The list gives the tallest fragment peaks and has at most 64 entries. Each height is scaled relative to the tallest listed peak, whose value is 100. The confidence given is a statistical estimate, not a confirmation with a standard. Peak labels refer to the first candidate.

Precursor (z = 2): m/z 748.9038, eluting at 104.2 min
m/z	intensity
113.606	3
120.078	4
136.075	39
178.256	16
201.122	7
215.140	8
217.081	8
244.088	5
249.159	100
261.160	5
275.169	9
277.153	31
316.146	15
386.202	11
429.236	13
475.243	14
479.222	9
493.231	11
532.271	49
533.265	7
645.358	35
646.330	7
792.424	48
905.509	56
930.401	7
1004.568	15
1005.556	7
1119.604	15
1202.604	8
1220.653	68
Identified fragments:
275.169: y2+
475.243: y4+
532.271: y5+
645.358: y6+
792.424: y7+
905.509: y8+
1004.568: y9+
1119.604: y10+
1220.653: y11+
277.153: b2+
493.231: b4+
386.202: y3-H2O+
249.159: a2+
215.140: internal-IT
217.081: internal-TD
261.160: internal-LF
429.236: internal-ITDV
120.078: F immonium
136.075: Y immonium
Candidates:
1. YITDVLFLGAEQK (near certain, 99%)
Chemical formula: C70H109N15O21
Theoretical neutral mass: 1495.7922 Da
Precursor neutral mass: 1495.793 Da
Order taken from the database: Y1-I2, A10-E11, Q12-K13

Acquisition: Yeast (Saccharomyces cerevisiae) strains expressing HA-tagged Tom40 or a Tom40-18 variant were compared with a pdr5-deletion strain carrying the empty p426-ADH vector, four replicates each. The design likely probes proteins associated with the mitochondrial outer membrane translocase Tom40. Sample details: organism: Saccharomyces cerevisiae. The digest was prepared with trypsin. Fragmentation method: HCD.